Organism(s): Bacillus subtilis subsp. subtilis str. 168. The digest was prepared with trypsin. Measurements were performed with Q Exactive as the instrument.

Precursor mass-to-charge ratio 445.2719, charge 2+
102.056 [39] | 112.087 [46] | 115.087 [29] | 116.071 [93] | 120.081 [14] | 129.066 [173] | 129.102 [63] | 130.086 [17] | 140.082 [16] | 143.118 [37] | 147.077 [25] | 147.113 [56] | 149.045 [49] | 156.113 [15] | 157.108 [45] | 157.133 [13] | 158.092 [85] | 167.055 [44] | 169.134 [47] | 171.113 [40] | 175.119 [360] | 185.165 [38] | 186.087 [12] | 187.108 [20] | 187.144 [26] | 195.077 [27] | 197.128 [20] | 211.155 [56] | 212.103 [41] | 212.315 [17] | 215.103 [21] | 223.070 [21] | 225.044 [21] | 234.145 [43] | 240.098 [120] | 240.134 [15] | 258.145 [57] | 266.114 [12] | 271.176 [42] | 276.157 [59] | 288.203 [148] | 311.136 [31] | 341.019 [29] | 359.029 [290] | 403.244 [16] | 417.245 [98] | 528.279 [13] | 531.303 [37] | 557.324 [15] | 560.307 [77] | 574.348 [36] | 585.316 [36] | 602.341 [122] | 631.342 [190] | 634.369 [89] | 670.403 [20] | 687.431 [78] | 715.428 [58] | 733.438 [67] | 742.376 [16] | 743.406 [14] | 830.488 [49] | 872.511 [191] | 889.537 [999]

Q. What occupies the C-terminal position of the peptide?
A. It is arginine (R).

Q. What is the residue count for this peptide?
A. The peptide is 7 residues long.

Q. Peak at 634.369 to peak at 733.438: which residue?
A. A residue mass of 99.068, that of valine (V), matches the observed gap of 99.069.

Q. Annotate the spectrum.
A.
  175.119 y_1 +R
  288.203 y_2 +I
  634.369 y_5 +FQA
  733.438 y_6 +V
  403.244 b_3 +RVF
  531.303 b_4 +Q
  602.341 b_5 +A
  715.428 b_6 +I
  157.108 y_1-H2O
  158.092 y_1-NH3
  271.176 y_2-NH3
  585.316 b_5-NH3
  574.348 a_5
  687.431 a_6
  889.537 precursor
  112.087 imm. R-NH3
  120.081 imm. F

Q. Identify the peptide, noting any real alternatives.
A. RVFQAIR - 99%

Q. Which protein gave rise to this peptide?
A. Ribosomal RNA small subunit methyltransferase H (rsmH, Q07876), residues 204 to 210.

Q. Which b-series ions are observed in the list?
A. b3, b4, b5 and b6.